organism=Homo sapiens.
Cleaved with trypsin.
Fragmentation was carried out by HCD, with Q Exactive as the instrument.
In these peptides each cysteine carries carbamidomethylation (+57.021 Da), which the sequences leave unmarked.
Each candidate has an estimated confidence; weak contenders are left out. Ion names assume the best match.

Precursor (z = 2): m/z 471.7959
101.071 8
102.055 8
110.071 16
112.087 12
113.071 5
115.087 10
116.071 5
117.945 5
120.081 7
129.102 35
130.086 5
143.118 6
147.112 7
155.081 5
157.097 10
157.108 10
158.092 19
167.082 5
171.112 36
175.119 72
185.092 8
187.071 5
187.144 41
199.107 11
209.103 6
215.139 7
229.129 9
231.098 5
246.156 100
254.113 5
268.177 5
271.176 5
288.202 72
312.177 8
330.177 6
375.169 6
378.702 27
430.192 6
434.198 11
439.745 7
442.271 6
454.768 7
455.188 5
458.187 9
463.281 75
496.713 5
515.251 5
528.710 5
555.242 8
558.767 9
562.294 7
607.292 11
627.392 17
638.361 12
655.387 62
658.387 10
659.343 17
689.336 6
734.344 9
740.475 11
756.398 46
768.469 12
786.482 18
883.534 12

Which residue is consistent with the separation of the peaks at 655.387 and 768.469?
That is a gap of 113.082, so it matches leucine or isoleucine (L/I) (residue mass 113.084).

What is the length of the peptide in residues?
7 amino acid residues.

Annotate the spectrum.
175.12  y1
288.20  y2
658.39  y5
786.48  y6
655.39  b5
768.47  b6
157.11  y1-H2O
158.09  y1-NH3
271.18  y2-NH3
268.18  b2-NH3
638.36  b5-NH3
627.39  a5
740.48  a6
463.28  prec-NH3²⁺
101.07  Imm-Q
102.06  Imm-E
112.09  Imm-R-NH3

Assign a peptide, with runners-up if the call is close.
RKQLELR
Assignment confidence: very likely, 95%
Lower-ranked matches: -
Another precursor seems to contribute: TPPSSGEPPKSGDR (3+), giving b2 199.11, y4 434.20, y5 562.29, y6 659.34, y7 756.40